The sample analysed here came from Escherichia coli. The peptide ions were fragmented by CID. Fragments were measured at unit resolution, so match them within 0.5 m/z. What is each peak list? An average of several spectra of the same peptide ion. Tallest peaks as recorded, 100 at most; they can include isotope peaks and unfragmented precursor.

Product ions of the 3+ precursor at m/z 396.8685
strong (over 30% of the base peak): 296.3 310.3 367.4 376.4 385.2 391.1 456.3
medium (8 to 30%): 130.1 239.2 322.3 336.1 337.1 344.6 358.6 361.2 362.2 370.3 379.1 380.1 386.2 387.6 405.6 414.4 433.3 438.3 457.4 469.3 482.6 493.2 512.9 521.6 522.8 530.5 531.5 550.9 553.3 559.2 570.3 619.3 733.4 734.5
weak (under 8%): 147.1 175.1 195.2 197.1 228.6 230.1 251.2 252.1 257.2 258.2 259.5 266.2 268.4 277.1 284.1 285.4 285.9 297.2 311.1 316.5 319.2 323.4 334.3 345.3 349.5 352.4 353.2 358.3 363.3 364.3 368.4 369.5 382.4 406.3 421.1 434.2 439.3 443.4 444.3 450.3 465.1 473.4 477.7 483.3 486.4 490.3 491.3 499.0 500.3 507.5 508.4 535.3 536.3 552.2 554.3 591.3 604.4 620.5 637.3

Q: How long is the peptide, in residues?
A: Residues: 10.

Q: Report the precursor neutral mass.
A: It is 1187.584 Da, since (m/z − 1.00728) × 3 gives that value.

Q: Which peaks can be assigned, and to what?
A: 130.1 is y1-NH3 | 147.1 is y1 | 197.1 is a2 | 284.1 is y2 | 310.3 is b5^2 | 362.2 is b3 | 363.3 is b3 13C | 367.4 is b6^2 | 385.2 is y3 | 386.2 is y3 13C | 391.1 is parent-H2O^3 | 414.4 is y7^2 | 433.3 is b4 | 434.2 is b4 13C | 438.3 is y4-H2O | 456.3 is y4 | 457.4 is y4 13C | 512.9 is b9-H2O^2 | 553.3 is y5-NH3 | 554.3 is y5-NH3 13C | 570.3 is y5 | 619.3 is b5 | 733.4 is b6 | 734.5 is b6 13C

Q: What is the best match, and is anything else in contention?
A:
  Q[-17.0265]LHAWNATHK (near certain)

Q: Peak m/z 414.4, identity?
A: m/z 414.4 is y7^2: the last 7 residues (AWNATHK), charge 2+.

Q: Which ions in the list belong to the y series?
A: y1, y2, y3, y4, y5 and y7.

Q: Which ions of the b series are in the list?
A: b3, b4, b5 and b6.

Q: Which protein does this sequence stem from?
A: Methylglyoxal reductase DkgA (dkgA, Q46857), residues 171 to 180.